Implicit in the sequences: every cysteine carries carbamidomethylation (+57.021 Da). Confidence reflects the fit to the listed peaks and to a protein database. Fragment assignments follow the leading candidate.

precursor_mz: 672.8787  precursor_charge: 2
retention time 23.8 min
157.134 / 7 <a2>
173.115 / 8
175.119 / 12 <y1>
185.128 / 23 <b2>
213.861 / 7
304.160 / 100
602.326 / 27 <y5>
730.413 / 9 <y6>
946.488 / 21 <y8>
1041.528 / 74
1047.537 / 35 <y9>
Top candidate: IAITSEKPQTTR
ID confidence: 0.99
Formula: C57H101N17O20 | Mass error: +1.5 ppm | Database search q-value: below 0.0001 | Protein match: GTPase Era (era, A0AAD4A0A9) | Neutral mass: 1343.743 Da

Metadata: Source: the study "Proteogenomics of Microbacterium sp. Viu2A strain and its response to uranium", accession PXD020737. This one is from Microbacterium sp. Conditions of this sample: strain: Viu2A. Digestion was done with trypsin. MS used: Q Exactive HF.